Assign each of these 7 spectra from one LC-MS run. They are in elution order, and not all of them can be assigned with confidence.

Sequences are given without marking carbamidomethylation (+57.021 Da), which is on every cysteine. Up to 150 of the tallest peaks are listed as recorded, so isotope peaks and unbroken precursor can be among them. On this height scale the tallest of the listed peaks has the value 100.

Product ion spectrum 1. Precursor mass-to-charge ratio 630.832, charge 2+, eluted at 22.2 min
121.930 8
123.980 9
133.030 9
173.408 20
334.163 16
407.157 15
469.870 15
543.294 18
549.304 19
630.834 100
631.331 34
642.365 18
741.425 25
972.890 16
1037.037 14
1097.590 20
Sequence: YGADIVVHSATK
ID confidence: 0.90
Monoisotopic mass: 1259.6510 Da
Backbone bonds with an ion: 5 of 11
Order not fixed by the main ion series: G2-D4, H8-K12
Peak assignments: 543.294: y5; 642.365: y6; 741.425: y7; 1097.590: y11; 549.304: y11(2+); 407.157: b4; 630.834: prec(2+); 631.331: prec(2+)+i

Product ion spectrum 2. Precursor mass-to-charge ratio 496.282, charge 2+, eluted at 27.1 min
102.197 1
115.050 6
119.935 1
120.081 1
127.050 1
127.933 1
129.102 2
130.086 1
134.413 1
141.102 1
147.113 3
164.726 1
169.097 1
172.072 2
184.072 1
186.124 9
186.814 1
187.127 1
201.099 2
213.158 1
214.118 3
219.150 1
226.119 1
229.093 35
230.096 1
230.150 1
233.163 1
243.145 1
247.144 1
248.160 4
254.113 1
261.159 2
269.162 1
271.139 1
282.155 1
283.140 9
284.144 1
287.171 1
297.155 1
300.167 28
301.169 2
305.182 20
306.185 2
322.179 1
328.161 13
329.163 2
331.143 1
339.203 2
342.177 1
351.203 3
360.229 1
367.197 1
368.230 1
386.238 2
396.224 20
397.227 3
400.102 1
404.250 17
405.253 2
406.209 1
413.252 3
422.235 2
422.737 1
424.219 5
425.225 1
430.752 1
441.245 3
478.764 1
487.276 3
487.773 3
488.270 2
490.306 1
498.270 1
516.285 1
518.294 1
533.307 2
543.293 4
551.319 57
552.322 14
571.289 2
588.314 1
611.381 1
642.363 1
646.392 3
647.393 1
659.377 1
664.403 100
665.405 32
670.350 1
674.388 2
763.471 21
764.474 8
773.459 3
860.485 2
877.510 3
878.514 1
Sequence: GGNVLFVGTK
ID confidence: 0.99
Monoisotopic mass: 990.5498 Da
Backbone bonds with an ion: 8 of 9
Order not fixed by the main ion series: none
Peak assignments: 147.113: y1; 248.160: y2; 305.182: y3; 404.250: y4; 551.319: y5; 664.403: y6; 763.471: y7; 877.510: y8; 115.050: b2; 229.093: b3; 328.161: b4; 441.245: b5; 588.314: b6; 129.102: y1-H2O; 130.086: y1-NH3; 230.150: y2-H2O; 287.171: y3-H2O; 386.238: y4-H2O; 533.307: y5-H2O; 646.392: y6-H2O; 860.485: y8-NH3; 424.219: b5-NH3; 571.289: b6-NH3; 670.350: b7-NH3; 201.099: a3; 300.167: a4; 413.252: a5; 487.276: prec-H2O(2+); 487.773: prec-NH3(2+); 172.072: internal GN; 186.124: internal NV-CO; 213.158: internal VL; 214.118: internal NV; 219.150: internal FV-CO; 233.163: internal LF-CO; 247.144: internal FV; 261.159: internal LF; 271.139: internal GNV; 360.229: internal VLF; 120.081: imm(F); 187.127: internal NV-CO+i; 230.096: b3+i; 301.169: a4+i; 306.185: y3+i; 329.163: b4+i; 405.253: y4+i; 425.225: b5-NH3+i; 552.322: y5+i; 647.393: y6-H2O+i; 665.405: y6+i; 764.474: y7+i; 878.514: y8+i

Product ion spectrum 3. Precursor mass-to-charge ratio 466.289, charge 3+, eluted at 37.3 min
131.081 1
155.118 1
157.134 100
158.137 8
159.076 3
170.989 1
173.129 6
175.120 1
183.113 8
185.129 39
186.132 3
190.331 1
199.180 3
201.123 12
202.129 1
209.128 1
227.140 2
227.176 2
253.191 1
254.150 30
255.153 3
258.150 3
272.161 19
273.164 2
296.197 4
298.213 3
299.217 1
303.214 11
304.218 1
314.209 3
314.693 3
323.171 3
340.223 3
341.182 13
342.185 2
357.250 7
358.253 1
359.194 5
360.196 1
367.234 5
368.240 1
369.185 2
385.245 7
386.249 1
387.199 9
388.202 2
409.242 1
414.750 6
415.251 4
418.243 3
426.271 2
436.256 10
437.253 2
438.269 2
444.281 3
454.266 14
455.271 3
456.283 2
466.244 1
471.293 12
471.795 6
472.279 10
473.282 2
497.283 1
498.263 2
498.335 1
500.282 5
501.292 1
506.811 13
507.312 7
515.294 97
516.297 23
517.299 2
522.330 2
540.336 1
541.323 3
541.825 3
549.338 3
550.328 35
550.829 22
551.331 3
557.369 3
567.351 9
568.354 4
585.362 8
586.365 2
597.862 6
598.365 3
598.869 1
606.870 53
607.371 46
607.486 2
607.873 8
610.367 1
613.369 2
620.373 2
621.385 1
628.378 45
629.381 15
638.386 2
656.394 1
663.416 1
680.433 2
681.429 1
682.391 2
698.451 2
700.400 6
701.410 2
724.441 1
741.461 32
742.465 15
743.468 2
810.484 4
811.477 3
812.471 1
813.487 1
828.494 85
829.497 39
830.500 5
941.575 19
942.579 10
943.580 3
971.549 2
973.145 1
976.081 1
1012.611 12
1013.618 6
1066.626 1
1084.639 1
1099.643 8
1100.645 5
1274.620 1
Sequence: AILSALSLLPDRK
ID confidence: 0.99
Monoisotopic mass: 1395.8449 Da
Backbone bonds with an ion: 11 of 12
Order not fixed by the main ion series: R12-K13
Peak assignments: 303.214: y2; 418.243: y3; 515.294: y4; 258.150: y4(2+); 628.378: y5; 314.693: y5(2+); 741.461: y6; 828.494: y7; 414.750: y7(2+); 941.575: y8; 471.293: y8(2+); 1012.611: y9; 506.811: y9(2+); 1099.643: y10; 550.328: y10(2+); 606.870: y11(2+); 663.416: y12(2+); 185.129: b2; 298.213: b3; 385.245: b4; 456.283: b5; 656.394: b7; 497.283: y4-H2O; 498.263: y4-NH3; 610.367: y5-H2O; 724.441: y6-NH3; 810.484: y7-H2O; 541.323: y10-H2O(2+); 597.862: y11-H2O(2+); 367.234: b4-H2O; 438.269: b5-H2O; 638.386: b7-H2O; 157.134: a2; 357.250: a4; 131.081: internal SA-CO; 159.076: internal SA; 173.129: internal LS-CO; 183.113: internal LS-H2O; 199.180: internal IL-CO; 201.123: internal LS; 227.176: internal IL; 254.150: internal LSA-H2O; 272.161: internal LSA; 296.197: internal ILS-H2O; 314.209: internal ILS; 359.194: internal SALS; 369.185: internal PDR; 158.137: a2+i; 186.132: b2+i; 202.129: internal LS+i; 255.153: internal LSA-H2O+i; 273.164: internal LSA+i; 299.217: b3+i; 304.218: y2+i; 358.253: a4+i; 360.196: internal SALS+i; 368.240: b4-H2O+i; 386.249: b4+i; 415.251: y7(2+)+i; 471.795: y8(2+)+i; 507.312: y9(2+)+i; 516.297: y4+i; 517.299: y4+2i; 541.825: y10-H2O(2+)+i; 550.829: y10(2+)+i; 551.331: y10(2+)+2i; 598.365: y11-H2O(2+)+i; 598.869: y11-H2O(2+)+2i; 607.371: y11(2+)+i; 607.873: y11(2+)+2i; 629.381: y5+i; 742.465: y6+i; 743.468: y6+2i; 829.497: y7+i; 830.500: y7+2i; 942.579: y8+i; 943.580: y8+2i; 1013.618: y9+i; 1100.645: y10+i

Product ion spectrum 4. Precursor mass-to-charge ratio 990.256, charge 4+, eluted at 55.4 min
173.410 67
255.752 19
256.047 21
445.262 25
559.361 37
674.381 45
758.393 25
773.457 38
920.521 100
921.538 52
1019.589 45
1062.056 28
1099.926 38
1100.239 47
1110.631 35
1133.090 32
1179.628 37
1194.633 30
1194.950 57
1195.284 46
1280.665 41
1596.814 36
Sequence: NVLCALSGGVDSTVAAVLTHEAVGDQLTCVFVDTGLLR
ID confidence: 0.60
Alternative assignments: other - 0.40
Peak assignments: 559.361: y5; 674.381: y6; 773.457: y7; 920.521: y8; 1019.589: y9; 1179.628: y10; 1280.665: y11; 758.393: b7; 1133.090: b23(2+); 1596.814: b17-H2O

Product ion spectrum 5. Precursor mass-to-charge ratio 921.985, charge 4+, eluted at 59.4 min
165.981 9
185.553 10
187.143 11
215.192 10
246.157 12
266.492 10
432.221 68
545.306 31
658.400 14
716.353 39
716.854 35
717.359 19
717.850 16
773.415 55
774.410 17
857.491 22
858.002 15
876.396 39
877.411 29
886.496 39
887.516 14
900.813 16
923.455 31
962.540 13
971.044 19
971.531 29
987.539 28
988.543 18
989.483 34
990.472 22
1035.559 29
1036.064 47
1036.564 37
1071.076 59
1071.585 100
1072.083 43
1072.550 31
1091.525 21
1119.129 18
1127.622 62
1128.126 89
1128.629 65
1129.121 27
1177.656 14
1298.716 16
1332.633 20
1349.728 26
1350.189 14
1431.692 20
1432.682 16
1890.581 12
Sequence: AMLQDM[Oxidation]AVLTGGQVIAEEVGLKLENATLDLLGEAR
ID confidence: 0.55
Alternative assignments: AM[Oxidation]LQDMAVLTGGQVIAEEVGLKLENATLDLLGEAR - 0.35
The peaks do not settle the modification site.
Peak assignments for the leading candidate: 246.157: y2; 432.221: y4; 545.306: y5; 773.415: y7; 886.496: y8; 987.539: y9; 971.044: y18(2+); 1035.559: y19(2+); 1071.076: y20(2+); 1127.622: y21(2+); 876.396: b8; 989.483: b9; 1332.633: b13; 1431.692: b14; 988.543: y9+i; 1036.064: y19(2+)+i; 1036.564: y19(2+)+2i; 1071.585: y20(2+)+i; 1072.083: y20(2+)+2i; 1128.126: y21(2+)+i; 1128.629: y21(2+)+2i; 1129.121: y21(2+)+3i

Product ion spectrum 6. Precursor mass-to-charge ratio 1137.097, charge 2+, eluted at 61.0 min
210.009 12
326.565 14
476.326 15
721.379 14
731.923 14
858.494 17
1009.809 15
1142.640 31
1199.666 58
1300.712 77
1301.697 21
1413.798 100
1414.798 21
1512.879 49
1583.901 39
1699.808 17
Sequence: AMLQDMAVLTGGQVIAEEVGLK
ID confidence: 0.90
Monoisotopic mass: 2272.1807 Da
Backbone bonds with an ion: 7 of 21
Order not fixed by the main ion series: A1-M6, G12-V14, I15-K22
Peak assignments: 858.494: y8; 1142.640: y11; 1199.666: y12; 1300.712: y13; 1413.798: y14; 1512.879: y15; 1583.901: y16; 1414.798: y14+i

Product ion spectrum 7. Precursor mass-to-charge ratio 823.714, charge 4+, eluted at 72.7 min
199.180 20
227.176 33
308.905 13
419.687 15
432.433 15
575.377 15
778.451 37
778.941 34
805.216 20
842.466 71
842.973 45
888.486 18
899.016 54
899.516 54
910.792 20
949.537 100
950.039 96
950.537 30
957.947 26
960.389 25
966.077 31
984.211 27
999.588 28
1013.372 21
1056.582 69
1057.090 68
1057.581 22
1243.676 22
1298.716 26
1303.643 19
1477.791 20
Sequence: LLILDEPTTALDVTIQAQILELLEDLKDR
ID confidence: 0.90
Monoisotopic mass: 3290.8225 Da
Backbone bonds with an ion: 8 of 28
Order not fixed by the main ion series: I3-L11, D12-V13, A17-I19, L20-L22, L23-R29
Peak assignments: 888.486: y7; 1243.676: y10; 778.451: y13(2+); 842.466: y14(2+); 899.016: y15(2+); 949.537: y16(2+); 1056.582: y18(2+); 227.176: b2; 1477.791: b14-H2O; 199.180: a2; 842.973: y14(2+)+i; 899.516: y15(2+)+i; 950.039: y16(2+)+i; 950.537: y16(2+)+2i; 1057.090: y18(2+)+i

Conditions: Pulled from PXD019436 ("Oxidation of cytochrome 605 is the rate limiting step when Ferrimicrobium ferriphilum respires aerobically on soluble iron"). Taxonomy: Ferrimicrobium acidiphilum DSM 19497. Recorded for this sample: strain: DSM 19497; material: cells. Peptides were produced with trypsin as the protease. Acquisition: HCD on Orbitrap Fusion.